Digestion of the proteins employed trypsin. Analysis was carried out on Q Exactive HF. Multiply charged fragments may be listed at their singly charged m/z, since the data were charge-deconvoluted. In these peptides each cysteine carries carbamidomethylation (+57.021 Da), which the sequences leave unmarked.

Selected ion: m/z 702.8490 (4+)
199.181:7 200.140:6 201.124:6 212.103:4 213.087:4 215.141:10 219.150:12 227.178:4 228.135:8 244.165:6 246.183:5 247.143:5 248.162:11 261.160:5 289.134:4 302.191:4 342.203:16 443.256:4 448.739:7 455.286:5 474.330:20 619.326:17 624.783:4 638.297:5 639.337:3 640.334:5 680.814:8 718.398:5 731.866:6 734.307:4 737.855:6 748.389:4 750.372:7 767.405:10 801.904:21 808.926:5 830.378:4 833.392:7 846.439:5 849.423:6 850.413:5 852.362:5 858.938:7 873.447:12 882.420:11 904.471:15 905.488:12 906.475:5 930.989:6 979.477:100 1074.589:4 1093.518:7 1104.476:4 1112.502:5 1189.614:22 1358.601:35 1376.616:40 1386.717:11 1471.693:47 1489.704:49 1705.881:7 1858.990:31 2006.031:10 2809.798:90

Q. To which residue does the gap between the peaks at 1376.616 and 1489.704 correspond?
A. The interval measures 113.088 and matches leucine or isoleucine (L/I), residue mass 113.084.

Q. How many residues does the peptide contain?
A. 23 residues long.

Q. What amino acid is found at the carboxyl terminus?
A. It is lysine (K).

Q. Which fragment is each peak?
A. 246.18 y2, 639.34 y5, 767.41 y6, 882.42 y7, 979.48 y8, 1093.52 y9, 905.49 y15 2+, 289.13 b2, 1112.50 b9, 638.30 b10 2+, 1376.62 b11, 1489.70 b12, 801.90 b13 2+, 750.37 y6-NH3, 1358.60 b11-H2O, 1471.69 b12-H2O, 849.42 b14-H2O 2+, 199.18 LI-CO internal, 200.14 LN-CO internal, 212.10 NP internal, 213.09 PD internal, 215.14 LT internal, 227.18 LI internal, 228.14 LN internal, 734.31 PDQTYE internal

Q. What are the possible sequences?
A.
* CKDDELTHLYTLILNPDQTYEVK - 99%

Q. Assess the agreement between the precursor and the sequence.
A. Compared with the calculated m/z (702.8495), the error amounts to -0.7 ppm.

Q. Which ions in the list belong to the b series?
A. b2, b9, b10, b11, b12 and b13.